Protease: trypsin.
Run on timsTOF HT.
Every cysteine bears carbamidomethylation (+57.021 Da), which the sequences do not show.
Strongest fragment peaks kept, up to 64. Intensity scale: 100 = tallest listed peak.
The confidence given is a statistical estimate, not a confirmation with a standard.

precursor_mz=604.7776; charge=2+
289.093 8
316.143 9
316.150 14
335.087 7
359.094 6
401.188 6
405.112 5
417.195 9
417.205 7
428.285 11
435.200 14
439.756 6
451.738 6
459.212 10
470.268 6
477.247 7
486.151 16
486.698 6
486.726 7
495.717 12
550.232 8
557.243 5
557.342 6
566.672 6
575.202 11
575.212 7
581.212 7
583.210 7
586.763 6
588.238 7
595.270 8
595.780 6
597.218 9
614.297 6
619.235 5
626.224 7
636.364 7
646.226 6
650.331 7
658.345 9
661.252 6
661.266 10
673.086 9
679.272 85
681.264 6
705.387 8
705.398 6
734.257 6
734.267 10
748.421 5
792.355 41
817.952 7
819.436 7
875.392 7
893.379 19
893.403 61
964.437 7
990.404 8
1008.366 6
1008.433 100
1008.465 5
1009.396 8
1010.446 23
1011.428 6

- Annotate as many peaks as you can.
  435.200 -> y3 | 550.232 -> y4 | 679.272 -> y5 | 792.355 -> y6 | 893.403 -> y7 | 1008.433 -> y8 | 316.150 -> b3 | 417.195 -> b4 | 661.266 -> y5-H2O | 875.392 -> y7-H2O | 495.717 -> y8-H2O 2+ | 595.780 -> prec-H2O 2+ | 459.212 -> int. DTIE

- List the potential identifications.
  SLDTIEDCQK (near certain)

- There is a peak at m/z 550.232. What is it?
  You are looking at y4 at m/z 550.232, which corresponds to the last 4 residues (DCQK), charge 1+.